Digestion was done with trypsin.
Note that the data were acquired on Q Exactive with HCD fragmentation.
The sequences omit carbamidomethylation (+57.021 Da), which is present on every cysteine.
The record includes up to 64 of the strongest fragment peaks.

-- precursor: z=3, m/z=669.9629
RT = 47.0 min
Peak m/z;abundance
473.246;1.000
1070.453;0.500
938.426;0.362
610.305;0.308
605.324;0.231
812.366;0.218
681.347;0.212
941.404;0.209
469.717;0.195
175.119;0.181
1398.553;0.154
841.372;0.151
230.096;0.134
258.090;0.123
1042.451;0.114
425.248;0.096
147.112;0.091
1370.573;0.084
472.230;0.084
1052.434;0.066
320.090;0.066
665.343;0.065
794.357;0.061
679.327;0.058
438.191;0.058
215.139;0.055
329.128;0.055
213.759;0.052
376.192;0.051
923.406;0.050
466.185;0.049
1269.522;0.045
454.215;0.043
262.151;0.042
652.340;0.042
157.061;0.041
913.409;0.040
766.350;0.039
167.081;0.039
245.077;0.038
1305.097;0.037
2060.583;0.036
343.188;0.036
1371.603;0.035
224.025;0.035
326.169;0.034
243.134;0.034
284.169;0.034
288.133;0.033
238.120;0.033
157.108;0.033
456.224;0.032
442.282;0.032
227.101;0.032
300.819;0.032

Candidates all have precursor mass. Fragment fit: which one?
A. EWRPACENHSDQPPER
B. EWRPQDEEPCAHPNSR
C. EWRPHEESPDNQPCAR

Best fit: B
The matched b and y ions number 2 for A, 13 for B and 2 for C.

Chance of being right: 0.99
Annotation: 473.246 -> y4; 1070.453 -> b8; 938.426 -> y8; 610.305 -> y5; 812.366 -> b6; 681.347 -> y6; 941.404 -> b7; 469.717 -> y8++; 175.119 -> y1; 841.372 -> y7; 230.096 -> internal PC-CO; 258.090 -> internal PC; 1042.451 -> a8; 472.230 -> b3; 1052.434 -> b8-H2O; 794.357 -> b6-H2O; 679.327 -> b5-H2O; 329.128 -> internal PCA; 376.192 -> y3; 923.406 -> b7-H2O; 466.185 -> internal PCAH; 454.215 -> b3-H2O; 262.151 -> y2; 913.409 -> a7; 245.077 -> internal DE; 343.188 -> internal WR; 288.133 -> a2; 157.108 -> y1-H2O; 456.224 -> y4-NH3; 227.101 -> internal EP